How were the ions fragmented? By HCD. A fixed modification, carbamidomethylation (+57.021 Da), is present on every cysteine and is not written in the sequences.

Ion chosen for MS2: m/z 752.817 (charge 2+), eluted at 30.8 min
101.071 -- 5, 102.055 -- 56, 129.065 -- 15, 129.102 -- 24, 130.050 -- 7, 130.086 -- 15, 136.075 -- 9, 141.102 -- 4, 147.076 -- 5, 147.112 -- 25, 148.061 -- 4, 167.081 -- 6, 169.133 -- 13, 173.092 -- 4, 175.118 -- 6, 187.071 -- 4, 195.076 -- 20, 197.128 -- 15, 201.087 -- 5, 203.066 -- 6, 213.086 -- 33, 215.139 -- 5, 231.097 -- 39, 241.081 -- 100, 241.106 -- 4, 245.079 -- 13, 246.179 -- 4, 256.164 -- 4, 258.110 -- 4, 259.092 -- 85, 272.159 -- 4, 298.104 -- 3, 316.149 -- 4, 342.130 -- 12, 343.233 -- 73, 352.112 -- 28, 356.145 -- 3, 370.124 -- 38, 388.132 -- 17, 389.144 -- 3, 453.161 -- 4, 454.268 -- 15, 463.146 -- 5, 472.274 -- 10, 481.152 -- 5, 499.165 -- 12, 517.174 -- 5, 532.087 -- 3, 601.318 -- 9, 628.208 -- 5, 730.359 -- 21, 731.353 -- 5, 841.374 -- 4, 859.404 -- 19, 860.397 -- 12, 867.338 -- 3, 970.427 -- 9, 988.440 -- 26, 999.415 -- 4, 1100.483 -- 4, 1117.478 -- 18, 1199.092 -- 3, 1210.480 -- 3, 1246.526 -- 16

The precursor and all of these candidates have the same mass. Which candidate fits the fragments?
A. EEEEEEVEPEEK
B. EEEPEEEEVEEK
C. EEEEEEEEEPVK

C (EEEEEEEEEPVK). Count of matched b and y ions: 9 for A, 5 for B and 13 for C.

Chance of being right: 0.99
Assignments:
147.11 → y1
246.18 → y2
343.23 → y3
472.27 → y4
601.32 → y5
730.36 → y6
859.40 → y7
988.44 → y8
1117.48 → y9
1246.53 → y10
259.09 → b2
388.13 → b3
517.17 → b4
129.10 → y1-18
130.09 → y1-17
454.27 → y4-18
970.43 → y8-18
241.08 → b2-18
370.12 → b3-18
499.17 → b4-18
628.21 → b5-18
102.06 → a1
231.10 → a2
169.13 → int PV-28
197.13 → int PV
356.15 → int EEP